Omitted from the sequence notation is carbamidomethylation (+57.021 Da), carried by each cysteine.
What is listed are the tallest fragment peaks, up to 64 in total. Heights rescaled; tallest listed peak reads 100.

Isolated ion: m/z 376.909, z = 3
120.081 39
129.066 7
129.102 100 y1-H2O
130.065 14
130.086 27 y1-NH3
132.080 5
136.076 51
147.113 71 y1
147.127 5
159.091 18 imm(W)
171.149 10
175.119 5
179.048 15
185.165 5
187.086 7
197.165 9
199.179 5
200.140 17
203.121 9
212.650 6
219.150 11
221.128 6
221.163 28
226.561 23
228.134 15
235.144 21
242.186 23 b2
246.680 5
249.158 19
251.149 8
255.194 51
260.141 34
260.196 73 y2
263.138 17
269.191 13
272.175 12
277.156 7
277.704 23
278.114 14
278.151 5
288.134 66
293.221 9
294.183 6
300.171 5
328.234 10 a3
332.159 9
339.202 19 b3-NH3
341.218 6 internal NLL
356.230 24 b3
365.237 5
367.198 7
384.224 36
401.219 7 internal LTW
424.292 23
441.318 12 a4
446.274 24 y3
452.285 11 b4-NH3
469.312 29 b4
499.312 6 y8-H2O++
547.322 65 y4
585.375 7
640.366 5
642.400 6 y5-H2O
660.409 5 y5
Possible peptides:
#1 LKNLLTWLK (confidence 0.99)
PTMs: none
Molecular formula: C55H93N13O12
Share of listed intensity explained: 43%
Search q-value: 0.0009
Protein match: Endonuclease III-like protein (Ferpe_2008, H9UEW2)
Position in protein: 187-195

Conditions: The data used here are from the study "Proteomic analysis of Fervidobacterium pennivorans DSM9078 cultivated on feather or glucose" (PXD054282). The sample comes from Fervidobacterium pennivorans DSM 9078. Proteolysis: trypsin. Run on Orbitrap Exploris 480.